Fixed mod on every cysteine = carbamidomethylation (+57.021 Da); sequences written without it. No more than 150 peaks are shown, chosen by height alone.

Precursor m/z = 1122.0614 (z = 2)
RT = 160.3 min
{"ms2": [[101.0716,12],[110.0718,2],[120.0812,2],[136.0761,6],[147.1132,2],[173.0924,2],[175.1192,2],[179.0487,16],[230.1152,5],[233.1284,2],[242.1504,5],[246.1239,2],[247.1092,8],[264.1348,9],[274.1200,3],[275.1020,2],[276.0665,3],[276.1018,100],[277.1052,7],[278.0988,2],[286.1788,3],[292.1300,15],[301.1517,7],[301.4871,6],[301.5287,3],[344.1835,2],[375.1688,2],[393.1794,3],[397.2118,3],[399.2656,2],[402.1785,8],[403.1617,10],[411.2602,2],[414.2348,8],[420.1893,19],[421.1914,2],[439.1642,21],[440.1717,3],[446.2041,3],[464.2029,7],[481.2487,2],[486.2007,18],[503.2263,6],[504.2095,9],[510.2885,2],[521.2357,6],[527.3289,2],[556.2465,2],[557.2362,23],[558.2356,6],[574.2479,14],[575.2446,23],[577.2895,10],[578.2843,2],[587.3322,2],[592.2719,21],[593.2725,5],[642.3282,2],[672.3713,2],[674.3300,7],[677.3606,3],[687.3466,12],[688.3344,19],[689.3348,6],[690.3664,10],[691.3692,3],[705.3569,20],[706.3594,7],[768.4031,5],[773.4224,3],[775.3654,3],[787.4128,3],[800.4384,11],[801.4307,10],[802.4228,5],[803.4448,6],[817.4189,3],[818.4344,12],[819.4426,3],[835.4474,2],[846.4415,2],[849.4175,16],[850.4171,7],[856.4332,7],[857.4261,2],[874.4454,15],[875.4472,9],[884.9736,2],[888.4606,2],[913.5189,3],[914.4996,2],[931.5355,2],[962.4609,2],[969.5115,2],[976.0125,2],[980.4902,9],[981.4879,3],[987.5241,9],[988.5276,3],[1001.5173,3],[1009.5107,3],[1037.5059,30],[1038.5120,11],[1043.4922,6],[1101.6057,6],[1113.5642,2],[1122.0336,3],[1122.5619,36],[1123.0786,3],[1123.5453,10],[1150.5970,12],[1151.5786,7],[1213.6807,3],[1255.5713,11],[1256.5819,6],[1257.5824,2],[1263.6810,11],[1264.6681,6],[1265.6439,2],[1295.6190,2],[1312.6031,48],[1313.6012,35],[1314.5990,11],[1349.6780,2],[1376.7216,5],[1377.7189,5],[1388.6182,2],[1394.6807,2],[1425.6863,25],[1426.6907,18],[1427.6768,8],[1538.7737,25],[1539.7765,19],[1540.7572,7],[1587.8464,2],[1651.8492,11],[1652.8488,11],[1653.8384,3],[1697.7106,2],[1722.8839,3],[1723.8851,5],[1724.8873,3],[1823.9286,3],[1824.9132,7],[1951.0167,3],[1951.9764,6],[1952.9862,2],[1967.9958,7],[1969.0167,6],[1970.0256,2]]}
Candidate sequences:
1. QYQTAIIIGPDGHPLTVYPC - 0.99
Molecular formula: C102H155N25O30S
Precursor mass error: -0.4 ppm
Matched intensity: 63%
Cleavages seen: 13 of 19
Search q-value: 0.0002
Observed mass: 2242.108 Da
Cleavage: one end was not made by the enzyme
Ion assignments: a1 = 101.0716 | imm. H = 110.0718 | imm. Y = 136.0761 | int(TA) = 173.0924 | y1 = 179.0487 | int(QT) = 230.1152 | a2 = 264.1348 | b2-H2O = 274.1200 | b2-NH3 = 275.1020 | y2 = 276.1018 | y2 13C = 277.1052 | b2 = 292.1300 | int(QTA) = 301.1517 | int(YQT-H2O) = 375.1688 | int(YQT) = 393.1794 | b3-H2O = 402.1785 | b3-NH3 = 403.1617 | int(PLTV) = 411.2602 | int(QTAI) = 414.2348 | b3 = 420.1893 | b3 13C = 421.1914 | y3 = 439.1642 | y3 13C = 440.1717 | b4-H2O = 503.2263 | b4-NH3 = 504.2095 | b4 = 521.2357 | b5-NH3 = 575.2446 | b5 = 592.2719 | b5 13C = 593.2725 | a6 = 677.3606 | b6-H2O = 687.3466 | b6-NH3 = 688.3344 | b6-NH3 13C = 689.3348 | b6 = 705.3569 | b6 13C = 706.3594 | b7-H2O = 800.4384 | y15-H2O++ = 817.4189 | b7 = 818.4344 | b7 13C = 819.4426 | y7 = 849.4175 | y7 13C = 850.4171 | b8-H2O = 913.5189 | b8-NH3 = 914.4996 | b8 = 931.5355 | b18-NH3++ = 976.0125 | y9 = 1043.4922 | prec-NH3++ = 1113.5642 | y11 = 1255.5713 | y11 13C = 1256.5819 | y11 13C2 = 1257.5824 | y12 = 1312.6031 | y12 13C = 1313.6012 | y12 13C2 = 1314.5990 | b13-H2O = 1376.7216 | b13-H2O 13C = 1377.7189 | b13 = 1394.6807 | y13 = 1425.6863 | y13 13C = 1426.6907 | y14 = 1538.7737 | y14 13C = 1539.7765 | b15-NH3 = 1587.8464 | y15 = 1651.8492 | y15 13C = 1652.8488 | y15 13C2 = 1653.8384 | y16 = 1722.8839 | y16 13C = 1723.8851 | y16 13C2 = 1724.8873 | y17 = 1823.9286 | b18-NH3 = 1951.0167 | y18 = 1951.9764 | y18 13C = 1952.9862 | b18 = 1967.9958

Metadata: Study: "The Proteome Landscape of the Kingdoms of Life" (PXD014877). Recorded for this sample: organism: Gallus gallus; fraction: high-pH fraction 7. Protease for the digest: trypsin. Spectra were recorded on Q Exactive using HCD fragmentation.